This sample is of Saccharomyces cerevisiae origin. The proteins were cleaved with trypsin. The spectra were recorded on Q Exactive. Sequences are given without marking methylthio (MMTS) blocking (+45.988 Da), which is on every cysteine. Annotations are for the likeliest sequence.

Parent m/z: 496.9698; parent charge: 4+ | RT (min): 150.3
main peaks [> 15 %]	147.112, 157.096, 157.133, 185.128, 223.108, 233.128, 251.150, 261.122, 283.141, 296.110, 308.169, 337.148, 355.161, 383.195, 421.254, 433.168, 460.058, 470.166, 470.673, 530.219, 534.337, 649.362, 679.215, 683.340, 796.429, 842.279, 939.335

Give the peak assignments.
147.112 is y1, 296.110 is y2, 433.168 is y3, 530.219 is y4, 679.215 is y5, 842.279 is y6, 939.335 is y7, 470.166 is y7²⁺, 308.169 is b3, 421.254 is b4, 534.337 is b5, 649.362 is b6, 796.429 is b7, 233.128 is internal PY-CO, 251.150 is internal LH, 261.122 is internal PY

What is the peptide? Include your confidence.
GLHIIDFYSPYCPHCK
Match confidence: 99%

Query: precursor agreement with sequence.
The m/z calculates to 496.9699, so the error is -0.1 ppm.

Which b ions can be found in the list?
b3, b4, b5, b6 and b7.